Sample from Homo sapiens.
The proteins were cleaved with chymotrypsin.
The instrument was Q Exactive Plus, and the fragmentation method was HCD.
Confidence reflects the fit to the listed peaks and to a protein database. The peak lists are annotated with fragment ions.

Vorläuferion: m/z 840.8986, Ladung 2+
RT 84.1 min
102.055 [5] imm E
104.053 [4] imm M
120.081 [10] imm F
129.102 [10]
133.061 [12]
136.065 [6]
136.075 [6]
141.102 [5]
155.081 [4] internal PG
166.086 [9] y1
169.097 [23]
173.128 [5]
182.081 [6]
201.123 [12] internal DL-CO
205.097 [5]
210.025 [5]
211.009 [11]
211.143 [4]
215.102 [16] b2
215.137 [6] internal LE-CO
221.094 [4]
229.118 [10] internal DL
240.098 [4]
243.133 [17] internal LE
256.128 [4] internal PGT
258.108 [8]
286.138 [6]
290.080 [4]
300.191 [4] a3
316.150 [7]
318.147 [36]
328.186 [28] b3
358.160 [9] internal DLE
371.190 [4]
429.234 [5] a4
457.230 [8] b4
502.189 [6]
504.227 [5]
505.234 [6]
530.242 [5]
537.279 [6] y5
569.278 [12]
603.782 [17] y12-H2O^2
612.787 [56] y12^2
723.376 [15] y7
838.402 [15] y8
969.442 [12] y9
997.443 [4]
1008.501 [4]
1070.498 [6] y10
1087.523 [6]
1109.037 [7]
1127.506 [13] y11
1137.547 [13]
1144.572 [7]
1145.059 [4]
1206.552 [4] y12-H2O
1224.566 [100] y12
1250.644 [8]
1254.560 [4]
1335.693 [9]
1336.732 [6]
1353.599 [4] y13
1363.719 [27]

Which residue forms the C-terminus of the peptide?
F = phenylalanine.

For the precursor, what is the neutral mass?
1679.783 Da = 2 × (m/z − 1.00728).

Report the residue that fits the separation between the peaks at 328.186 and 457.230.
Taking the difference yields 129.044, in agreement with glutamate (E), residue mass 129.043.

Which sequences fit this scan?
VDLEPGTMDSVRSGAF - high

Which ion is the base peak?
Assignment for m/z 1224.566: y12, i.e. the last 12 residues (PGTMDSVRSGAF), charge 1+.

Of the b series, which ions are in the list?
b2, b3 and b4.